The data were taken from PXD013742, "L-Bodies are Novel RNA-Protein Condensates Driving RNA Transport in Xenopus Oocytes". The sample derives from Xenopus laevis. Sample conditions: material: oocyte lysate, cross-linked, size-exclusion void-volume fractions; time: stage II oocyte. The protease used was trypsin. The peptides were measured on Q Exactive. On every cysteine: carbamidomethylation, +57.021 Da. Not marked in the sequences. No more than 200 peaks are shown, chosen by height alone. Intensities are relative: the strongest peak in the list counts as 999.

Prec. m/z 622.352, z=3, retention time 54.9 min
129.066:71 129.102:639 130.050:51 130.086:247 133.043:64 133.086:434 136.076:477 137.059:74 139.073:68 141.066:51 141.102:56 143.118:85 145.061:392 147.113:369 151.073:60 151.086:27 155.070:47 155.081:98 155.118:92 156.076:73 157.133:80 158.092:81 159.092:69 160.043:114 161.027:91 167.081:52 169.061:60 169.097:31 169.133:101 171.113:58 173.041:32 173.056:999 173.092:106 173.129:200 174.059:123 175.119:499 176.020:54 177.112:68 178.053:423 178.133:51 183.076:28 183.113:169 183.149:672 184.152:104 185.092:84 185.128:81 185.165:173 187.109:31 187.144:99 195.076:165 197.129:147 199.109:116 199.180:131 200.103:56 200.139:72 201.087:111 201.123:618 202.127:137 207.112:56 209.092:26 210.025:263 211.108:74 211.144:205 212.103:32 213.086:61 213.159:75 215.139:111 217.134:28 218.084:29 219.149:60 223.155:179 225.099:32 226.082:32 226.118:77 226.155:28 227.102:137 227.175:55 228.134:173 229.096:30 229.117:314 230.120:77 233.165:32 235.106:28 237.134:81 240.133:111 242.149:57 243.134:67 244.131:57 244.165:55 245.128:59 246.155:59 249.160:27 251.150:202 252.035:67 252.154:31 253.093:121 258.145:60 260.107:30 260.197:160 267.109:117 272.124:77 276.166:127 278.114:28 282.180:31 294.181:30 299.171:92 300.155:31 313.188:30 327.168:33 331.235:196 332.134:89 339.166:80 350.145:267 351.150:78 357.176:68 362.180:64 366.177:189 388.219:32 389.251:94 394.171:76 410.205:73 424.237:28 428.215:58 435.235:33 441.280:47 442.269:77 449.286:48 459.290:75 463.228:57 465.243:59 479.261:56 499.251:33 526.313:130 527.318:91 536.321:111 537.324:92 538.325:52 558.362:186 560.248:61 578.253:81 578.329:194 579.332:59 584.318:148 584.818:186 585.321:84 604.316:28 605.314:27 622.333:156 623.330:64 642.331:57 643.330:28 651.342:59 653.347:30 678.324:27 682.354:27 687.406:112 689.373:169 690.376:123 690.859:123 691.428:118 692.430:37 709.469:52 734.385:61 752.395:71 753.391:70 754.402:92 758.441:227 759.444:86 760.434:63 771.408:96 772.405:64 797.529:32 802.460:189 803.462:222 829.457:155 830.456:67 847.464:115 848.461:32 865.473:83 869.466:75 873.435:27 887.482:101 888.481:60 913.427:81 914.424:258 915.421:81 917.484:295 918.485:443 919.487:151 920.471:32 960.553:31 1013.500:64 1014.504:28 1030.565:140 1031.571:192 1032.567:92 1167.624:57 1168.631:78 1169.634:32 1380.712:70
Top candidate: IVVHELSSLEAEVQALK (high, 90%)
Modified residues: none | Theoretical neutral mass: 1864.0306 Da | Share of listed intensity explained: 16% | Bonds covered: 12 of 16 | Order taken from the database: I1-V2, V3-H4, L6-S8
Peak labels:
ion	m/z
y1-H2O	129.102
y1-NH3	130.086
y1	147.113
a2	185.165
b2	213.159
y2	260.197
y3	331.235
b8-H2O++	424.237
y8-H2O++	435.235
y4-H2O	441.280
y4-NH3	442.269
b4	449.286
y4	459.290
y5	558.362
b5	578.329
b5 isotope	579.332
y6	687.406
y7	758.441
y7 isotope	759.444
b7-H2O	760.434
b8-H2O	847.464
b8-H2O isotope	848.461
b8	865.473
y8-H2O	869.466
y8	887.482
y8 isotope	888.481
b9-H2O	960.553